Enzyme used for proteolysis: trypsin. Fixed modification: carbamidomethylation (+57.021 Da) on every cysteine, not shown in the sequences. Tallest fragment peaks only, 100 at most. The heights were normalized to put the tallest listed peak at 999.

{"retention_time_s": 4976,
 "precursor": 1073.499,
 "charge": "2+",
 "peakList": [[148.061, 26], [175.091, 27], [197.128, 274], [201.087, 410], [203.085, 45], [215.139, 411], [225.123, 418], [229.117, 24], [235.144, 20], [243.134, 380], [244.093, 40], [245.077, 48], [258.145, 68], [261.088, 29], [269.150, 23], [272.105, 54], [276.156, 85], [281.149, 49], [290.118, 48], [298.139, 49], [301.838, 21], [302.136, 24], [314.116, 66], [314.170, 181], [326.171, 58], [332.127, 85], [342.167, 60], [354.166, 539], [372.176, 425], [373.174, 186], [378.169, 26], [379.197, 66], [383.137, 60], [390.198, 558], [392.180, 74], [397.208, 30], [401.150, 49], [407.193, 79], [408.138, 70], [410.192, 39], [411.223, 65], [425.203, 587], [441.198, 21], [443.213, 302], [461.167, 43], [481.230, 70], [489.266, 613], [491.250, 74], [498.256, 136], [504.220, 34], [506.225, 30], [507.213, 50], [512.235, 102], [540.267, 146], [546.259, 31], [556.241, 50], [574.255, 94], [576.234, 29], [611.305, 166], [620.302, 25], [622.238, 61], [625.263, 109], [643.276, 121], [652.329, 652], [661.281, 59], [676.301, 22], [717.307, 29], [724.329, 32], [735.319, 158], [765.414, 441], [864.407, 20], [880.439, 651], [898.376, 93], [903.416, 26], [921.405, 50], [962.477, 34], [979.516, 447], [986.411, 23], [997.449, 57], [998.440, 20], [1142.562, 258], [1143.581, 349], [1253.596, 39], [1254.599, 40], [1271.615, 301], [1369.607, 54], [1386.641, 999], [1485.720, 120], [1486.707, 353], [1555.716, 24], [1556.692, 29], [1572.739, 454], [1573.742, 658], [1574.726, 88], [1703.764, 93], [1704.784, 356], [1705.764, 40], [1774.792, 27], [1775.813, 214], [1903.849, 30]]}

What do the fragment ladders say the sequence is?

Given a precursor m/z of 1073.499 and a charge of 2+, the neutral mass equals 2144.983 Da.

The y ions, taken from the C-terminus, build up from water plus a proton (19.018):
y2 276.156: +257.138 = a gap that may be E + K, or R + T (this step gives no order)
y3 390.198: +114.042 = N
y4 489.266: +99.068 = V
y5 652.329: +163.063 = Y
y6 765.414: +113.085 = L/I
y7 880.439: +115.025 = D
y8 979.516: +99.077 = V
y9 1142.562: +163.046 = Y
y10 1271.615: +129.053 = E
y11 1386.641: +115.026 = D
y12 1485.720: +99.079 = V
y13 1572.739: +87.019 = S
y? 1903.849: +331.110 = residues not identified by this step
From the last y ion to the whole peptide (MH+): 242.14 = a gap that may be E + L/I, or K + N (this step gives no order)

The b ions, taken from the N-terminus, build up from a proton (1.007):
b2 243.134: +242.127 = a gap that may be E + L/I, or K + N (this step gives no order)
b3 372.176: +129.042 = E
b4 443.213: +71.037 = A
b5 574.255: +131.042 = M
b6 661.281: +87.026 = S

Putting the steps together: <gap 242.127>EAMSVDEYVDLYVN<gap 257.138>. This is not a full sequence. Mass does not tell L from I, so L stands for either.

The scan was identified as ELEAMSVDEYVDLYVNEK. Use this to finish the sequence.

Gap 242.127 -> EL (242.127)
Gap 257.138 -> EK (257.138)
Peptide mass: 2144.982 Da (calculated).

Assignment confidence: 99%
Marked peaks:
mz,ion
175.091,int AM-CO
201.087,int EA
203.085,int AM
215.139,a2+
225.123,b2-H2O+
229.117,int DL
243.134,b2+
244.093,int NE
245.077,int DE
258.145,y2-H2O+
272.105,int AMS-H2O
276.156,y2+
290.118,int AMS
302.136,int SVD
314.116,int EAM-H2O
314.170,int LEA
332.127,int EAM
354.166,b3-H2O+
372.176,b3+
373.174,y3-NH3+
378.169,int YVD
390.198,y3+
392.180,int EYV
408.138,int DEY
425.203,b4-H2O+
443.213,b4+
489.266,y4+
491.250,int YVDL
506.225,int YVNE
546.259,a5+
556.241,b5-H2O+
574.255,b5+
643.276,b6-H2O+
652.329,y5+
661.281,b6+
765.414,y6+
880.439,y7+
962.477,y8-NH3+
979.516,y8+
986.411,b9-H2O+
1142.562,y9+
1253.596,y10-H2O+
1254.599,y10-H2O+ isotope
1271.615,y10+
1369.607,y11-NH3+
1386.641,y11+
1485.720,y12+
1555.716,y13-NH3+
1572.739,y13+
1573.742,y13+ isotope
1903.849,y16+